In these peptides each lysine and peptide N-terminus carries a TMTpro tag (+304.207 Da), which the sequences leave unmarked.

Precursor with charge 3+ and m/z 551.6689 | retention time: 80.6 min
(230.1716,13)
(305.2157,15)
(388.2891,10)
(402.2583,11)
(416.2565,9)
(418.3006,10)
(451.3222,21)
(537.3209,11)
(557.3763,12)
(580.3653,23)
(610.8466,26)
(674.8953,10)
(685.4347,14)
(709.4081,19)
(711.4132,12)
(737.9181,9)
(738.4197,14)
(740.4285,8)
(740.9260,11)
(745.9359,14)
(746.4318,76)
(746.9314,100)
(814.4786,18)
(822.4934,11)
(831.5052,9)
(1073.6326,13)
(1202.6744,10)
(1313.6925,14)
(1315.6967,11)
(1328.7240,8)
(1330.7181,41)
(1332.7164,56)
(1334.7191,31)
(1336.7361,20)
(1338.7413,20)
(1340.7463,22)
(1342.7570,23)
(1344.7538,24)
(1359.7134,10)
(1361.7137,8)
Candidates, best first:
1. LRQELEEK - secure
PTMs: only the fixed ones; Molecular formula: C60[13C]14H127N15[15N]4O22; Error: +5.7 ppm; Intensity explained: 25%; Bonds covered: 5 of 7; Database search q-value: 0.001; Protein match: Girdin (Ccdc88a, Q5SNZ0); Species: Mus musculus; Neutral mass: 1651.985 Da; Order not fixed by the main ion series: R2-E4
Fragment ions: y1 = 451.3222 | y2 = 580.3653 | y3 = 709.4081 | y4 = 822.4934 | b1 = 418.3006 | b4 = 831.5052 | b4^2+ = 416.2565 | b6 = 1073.6326 | b6^2+ = 537.3209 | b7 = 1202.6744 | b2-NH3 = 557.3763 | b3-NH3 = 685.4347 | b4-NH3 = 814.4786 | whole tag = 305.2157

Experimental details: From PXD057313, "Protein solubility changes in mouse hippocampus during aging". The sample analysed here came from Mus musculus. The sample: run type: fraction series; material: hippocampus; fraction: 40. The proteins had been digested by trypsin. MS2 spectra: HCD, acquired on Orbitrap Exploris 480.